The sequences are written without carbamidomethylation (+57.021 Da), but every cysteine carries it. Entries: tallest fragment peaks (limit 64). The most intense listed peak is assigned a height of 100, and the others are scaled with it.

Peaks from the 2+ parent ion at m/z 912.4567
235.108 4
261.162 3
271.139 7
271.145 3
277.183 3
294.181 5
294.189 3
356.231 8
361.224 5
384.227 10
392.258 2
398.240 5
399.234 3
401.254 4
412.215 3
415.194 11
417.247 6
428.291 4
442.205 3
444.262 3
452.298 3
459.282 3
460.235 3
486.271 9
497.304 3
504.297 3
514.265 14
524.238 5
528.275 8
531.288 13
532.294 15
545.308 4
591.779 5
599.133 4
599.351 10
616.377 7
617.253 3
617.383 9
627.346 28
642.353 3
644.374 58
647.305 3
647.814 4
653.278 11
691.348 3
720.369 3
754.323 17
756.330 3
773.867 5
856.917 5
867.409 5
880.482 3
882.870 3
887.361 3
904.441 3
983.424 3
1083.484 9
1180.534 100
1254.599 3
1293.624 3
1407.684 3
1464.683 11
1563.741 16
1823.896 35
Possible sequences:
- LFVGNLPTDITEDDFK, 99%
Formula: C83H126N18O28 | Matched intensity: 68% | From protein: Paraspeckle component 1 (PSPC1, Q1LZD9) | Protein positions: 81-96 | Protein's organism: Bos taurus | Precursor neutral mass: 1822.899 Da | Residues whose order the peaks leave open: L1-F2, T8-D9, F15-K16
Peak assignments: 294.18 [y2], 524.24 [y4], 653.28 [y5], 754.32 [y6], 867.41 [y7], 1083.48 [y9], 1180.53 [y10], 1293.62 [y11], 647.31 [y11++], 1407.68 [y12], 1464.68 [y13], 1563.74 [y14], 261.16 [b2], 417.25 [b4], 531.29 [b5], 644.37 [b6], 773.87 [y14-NH3++], 399.23 [b4-H2O], 514.27 [b5-NH3], 627.35 [b6-NH3], 616.38 [a6], 1823.90 [p], 271.14 [internal-VGN], 384.23 [internal-VGNL]

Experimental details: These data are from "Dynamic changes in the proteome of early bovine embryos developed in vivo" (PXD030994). The sample derives from Bos taurus. Proteins were digested with trypsin. Instrument = timsTOF Pro.